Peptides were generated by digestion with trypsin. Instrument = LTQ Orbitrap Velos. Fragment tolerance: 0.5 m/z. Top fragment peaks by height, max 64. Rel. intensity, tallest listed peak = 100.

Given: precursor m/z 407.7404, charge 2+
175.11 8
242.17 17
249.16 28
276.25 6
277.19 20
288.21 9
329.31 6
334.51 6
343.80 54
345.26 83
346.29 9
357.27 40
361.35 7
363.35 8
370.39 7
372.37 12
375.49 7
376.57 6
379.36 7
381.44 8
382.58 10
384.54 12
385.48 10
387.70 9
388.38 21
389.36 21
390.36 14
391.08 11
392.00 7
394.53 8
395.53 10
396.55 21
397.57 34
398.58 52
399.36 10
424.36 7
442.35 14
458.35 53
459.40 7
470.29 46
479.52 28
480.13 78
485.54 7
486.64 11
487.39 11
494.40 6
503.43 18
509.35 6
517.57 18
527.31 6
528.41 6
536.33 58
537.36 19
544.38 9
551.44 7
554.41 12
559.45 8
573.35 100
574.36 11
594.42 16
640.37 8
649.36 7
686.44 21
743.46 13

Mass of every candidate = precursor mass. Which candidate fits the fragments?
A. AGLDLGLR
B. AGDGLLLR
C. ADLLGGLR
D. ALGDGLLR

AGLDLGLR, option A.

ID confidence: good, 95%
Labelled peaks: 175.11: y1, 242.17: b3, 288.21: y2, 343.80: y6(2+), 345.26: y3, 357.27: b4, 372.37: y7(2+), 398.58: precursor-18(2+), 458.35: y4, 459.40: y4 M+1, 470.29: b5, 509.35: b6-18, 527.31: b6, 573.35: y5, 574.36: y5 M+1, 640.37: b7, 686.44: y6, 743.46: y7